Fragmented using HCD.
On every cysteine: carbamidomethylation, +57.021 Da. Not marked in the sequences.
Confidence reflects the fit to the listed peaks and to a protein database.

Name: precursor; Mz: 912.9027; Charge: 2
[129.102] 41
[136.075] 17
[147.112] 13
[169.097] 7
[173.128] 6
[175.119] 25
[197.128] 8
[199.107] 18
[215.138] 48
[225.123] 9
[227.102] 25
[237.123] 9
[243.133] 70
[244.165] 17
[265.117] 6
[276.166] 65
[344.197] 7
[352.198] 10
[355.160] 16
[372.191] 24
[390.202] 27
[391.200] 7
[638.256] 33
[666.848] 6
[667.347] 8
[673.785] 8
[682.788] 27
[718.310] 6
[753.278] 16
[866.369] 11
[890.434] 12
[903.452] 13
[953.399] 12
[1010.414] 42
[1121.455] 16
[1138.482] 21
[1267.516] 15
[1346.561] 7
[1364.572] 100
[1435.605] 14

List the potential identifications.
ELFAPEQGSLDCSDTR, 99%

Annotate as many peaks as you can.
int AP 169.097
y1 175.119
int PE-28 199.107
a2 215.138
b2-18 225.123
int PE 227.102
b2 243.133
y2 276.166
int PEQ 355.160
b3-18 372.191
b3 390.202
y3 391.200
y5 638.256
y12-18^2 673.785
y12^2 682.788
y13^2 718.310
y6 753.278
y7 866.369
y8 953.399
y9 1010.414
y10-17 1121.455
y10 1138.482
y11 1267.516
y12-18 1346.561
y12 1364.572
y13 1435.605

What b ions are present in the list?
b2 and b3.

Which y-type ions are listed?
y1, y2, y3, y5, y6, y7, y8, y9, y10, y11, y12 and y13.